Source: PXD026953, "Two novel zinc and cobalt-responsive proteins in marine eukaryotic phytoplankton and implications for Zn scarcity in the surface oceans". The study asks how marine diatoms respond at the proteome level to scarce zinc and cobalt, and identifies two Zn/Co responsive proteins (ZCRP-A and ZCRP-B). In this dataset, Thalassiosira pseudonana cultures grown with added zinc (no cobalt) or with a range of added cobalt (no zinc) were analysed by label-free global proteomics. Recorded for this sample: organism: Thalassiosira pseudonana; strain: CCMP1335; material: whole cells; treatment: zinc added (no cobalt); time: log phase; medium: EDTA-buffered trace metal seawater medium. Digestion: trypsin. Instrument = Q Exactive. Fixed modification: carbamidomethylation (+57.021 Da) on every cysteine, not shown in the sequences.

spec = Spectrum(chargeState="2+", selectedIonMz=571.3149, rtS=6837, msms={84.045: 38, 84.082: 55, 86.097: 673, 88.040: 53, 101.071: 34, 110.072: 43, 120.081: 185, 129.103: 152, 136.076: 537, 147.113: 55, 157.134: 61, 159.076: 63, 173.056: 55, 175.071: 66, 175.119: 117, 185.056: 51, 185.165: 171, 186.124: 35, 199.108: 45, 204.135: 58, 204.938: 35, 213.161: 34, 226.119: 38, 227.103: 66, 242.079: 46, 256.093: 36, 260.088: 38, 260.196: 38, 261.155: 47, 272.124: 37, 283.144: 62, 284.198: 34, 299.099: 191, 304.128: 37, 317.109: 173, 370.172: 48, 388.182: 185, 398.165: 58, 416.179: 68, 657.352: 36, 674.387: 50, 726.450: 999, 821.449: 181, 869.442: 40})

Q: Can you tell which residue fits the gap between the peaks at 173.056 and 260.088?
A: It works out to 87.032, which fits serine (S) (residue mass 87.032).

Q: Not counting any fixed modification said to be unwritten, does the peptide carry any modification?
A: None.

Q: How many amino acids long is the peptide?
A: A total of 11 residues.

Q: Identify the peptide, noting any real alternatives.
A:
1. DGSGVPEILVR: 99%

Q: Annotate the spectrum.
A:
ion	m/z
imm E-H2O	84.045
imm L/I	86.097
a1	88.040
b2	173.056
y1	175.119
internal-LV-CO	185.165
internal-PE-CO	199.108
internal-LV	213.161
internal-PE	227.103
b3-H2O	242.079
b3	260.088
b4-H2O	299.099
b4	317.109
a5	388.182
b5-H2O	398.165
b5	416.179
y6	726.450